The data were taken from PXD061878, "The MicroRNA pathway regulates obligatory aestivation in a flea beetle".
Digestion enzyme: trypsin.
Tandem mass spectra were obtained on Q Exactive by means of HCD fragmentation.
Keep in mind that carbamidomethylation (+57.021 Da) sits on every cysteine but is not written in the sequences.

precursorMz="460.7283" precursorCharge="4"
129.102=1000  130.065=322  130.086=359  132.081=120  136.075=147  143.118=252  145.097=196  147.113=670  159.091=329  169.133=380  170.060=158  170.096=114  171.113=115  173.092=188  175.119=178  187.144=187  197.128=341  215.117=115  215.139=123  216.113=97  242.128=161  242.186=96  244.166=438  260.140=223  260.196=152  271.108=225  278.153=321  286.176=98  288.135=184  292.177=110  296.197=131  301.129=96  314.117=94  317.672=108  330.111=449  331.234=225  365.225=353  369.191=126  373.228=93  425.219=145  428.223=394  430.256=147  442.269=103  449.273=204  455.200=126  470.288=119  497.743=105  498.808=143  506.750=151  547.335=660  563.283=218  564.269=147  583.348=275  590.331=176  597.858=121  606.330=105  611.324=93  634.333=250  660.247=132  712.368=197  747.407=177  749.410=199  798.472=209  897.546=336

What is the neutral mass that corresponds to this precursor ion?
1838.884 Da, found by subtracting 1.00728 from the m/z and multiplying the difference by 4.

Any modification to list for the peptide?
No modifications to list.

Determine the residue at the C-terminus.
Residue: lysine (K).

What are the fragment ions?
147.113 [y1 +K] | 278.153 [y2 +M] | 611.324 [y5 +SFV] | 712.368 [y6 +T] | 425.219 [y7^2+ +H] | 506.750 [y8^2+ +Y] | 564.269 [y9^2+ +D] | 242.186 [b2 +IK] | 129.102 [y1-H2O] | 130.086 [y1-NH3] | 497.743 [y8-H2O^2+] | 169.133 [b3-H2O^2+] | 136.075 [Y immonium]

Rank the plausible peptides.
#1 IKIDNEDYHTSFVMK: secure

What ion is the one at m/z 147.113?
Assignment for m/z 147.113: y1, i.e. the last residue (K), charge 1+.

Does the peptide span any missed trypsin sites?
1: after K2.

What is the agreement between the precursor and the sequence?
The error is -1.7 ppm, given a calculated m/z of 460.7291.

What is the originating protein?
non-specific serine/threonine protein kinase (PSYICH_LOCUS4557, A0A9P0CR31), residues 3802 to 3816.